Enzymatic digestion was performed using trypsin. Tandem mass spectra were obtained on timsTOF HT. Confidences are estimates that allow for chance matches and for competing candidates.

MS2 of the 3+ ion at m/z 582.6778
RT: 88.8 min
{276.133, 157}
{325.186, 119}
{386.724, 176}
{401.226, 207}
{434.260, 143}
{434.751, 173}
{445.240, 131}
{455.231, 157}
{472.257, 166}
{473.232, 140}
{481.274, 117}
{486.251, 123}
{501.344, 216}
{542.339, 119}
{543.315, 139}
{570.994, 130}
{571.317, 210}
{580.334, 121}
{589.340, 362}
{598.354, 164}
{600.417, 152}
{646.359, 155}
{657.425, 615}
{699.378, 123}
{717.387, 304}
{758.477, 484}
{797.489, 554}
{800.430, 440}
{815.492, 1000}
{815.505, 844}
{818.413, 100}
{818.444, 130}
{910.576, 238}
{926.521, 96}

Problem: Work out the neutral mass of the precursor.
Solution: 1745.012 Da = 3 × (m/z − 1.00728).

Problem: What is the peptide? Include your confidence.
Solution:
1. QFTLVGATIGTGVLAVAK: almost certain

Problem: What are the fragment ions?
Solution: {"501.344": "y5", "600.417": "y6 +V", "657.425": "y7 +G", "758.477": "y8 +T", "815.505": "y9 +G", "276.133": "b2 +QF", "589.340": "b5 +TLV", "646.359": "b6 +G", "717.387": "b7 +A", "818.444": "b8 +T", "797.489": "y9-H2O", "910.576": "y10-H2O", "472.257": "b4-H2O", "473.232": "b4-NH3", "571.317": "b5-H2O", "699.378": "b7-H2O", "800.430": "b8-H2O"}

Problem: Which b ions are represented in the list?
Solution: b2, b5, b6, b7 and b8.

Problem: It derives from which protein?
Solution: Uncharacterized protein (A0A6M4B9K2, Pseudomonas phage), residues 140 to 157.

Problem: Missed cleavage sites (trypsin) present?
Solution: Missed sites: 0.